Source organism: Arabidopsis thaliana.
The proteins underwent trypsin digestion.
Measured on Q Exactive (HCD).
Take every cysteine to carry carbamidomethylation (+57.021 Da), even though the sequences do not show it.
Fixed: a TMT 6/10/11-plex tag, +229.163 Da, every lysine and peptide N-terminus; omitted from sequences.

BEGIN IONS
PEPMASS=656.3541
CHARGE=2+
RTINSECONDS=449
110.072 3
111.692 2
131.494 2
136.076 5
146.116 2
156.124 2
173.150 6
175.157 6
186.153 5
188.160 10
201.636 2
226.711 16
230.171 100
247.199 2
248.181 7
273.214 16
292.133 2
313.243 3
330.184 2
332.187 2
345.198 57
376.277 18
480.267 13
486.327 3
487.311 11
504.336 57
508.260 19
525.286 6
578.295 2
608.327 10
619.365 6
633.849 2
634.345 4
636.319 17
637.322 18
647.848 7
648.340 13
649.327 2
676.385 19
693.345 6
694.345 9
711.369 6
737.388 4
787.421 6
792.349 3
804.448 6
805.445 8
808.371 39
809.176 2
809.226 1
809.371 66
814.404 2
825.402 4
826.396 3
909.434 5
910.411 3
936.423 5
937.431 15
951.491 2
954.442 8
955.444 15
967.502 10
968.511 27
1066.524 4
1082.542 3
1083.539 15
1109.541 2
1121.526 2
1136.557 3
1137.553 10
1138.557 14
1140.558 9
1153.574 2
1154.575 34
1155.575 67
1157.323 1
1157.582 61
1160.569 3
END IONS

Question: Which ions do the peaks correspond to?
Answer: 376.277 = y1 | 504.336 = y2 | 619.365 = y3 | 676.385 = y4 | 804.448 = y5 | 967.502 = y6 | 345.198 = b1 | 508.260 = b2 | 636.319 = b3 | 693.345 = b4 | 808.371 = b5 | 936.423 = b6 | 486.327 = y2-H2O | 487.311 = y2-NH3 | 330.184 = y4-NH3 2+ | 787.421 = y5-NH3 | 480.267 = a2 | 608.327 = a3 | 647.848 = p-NH3 2+ | 136.076 = imm(Y) | 230.171 = tag ion

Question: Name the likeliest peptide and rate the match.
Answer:
1. DYQGDQK - 99%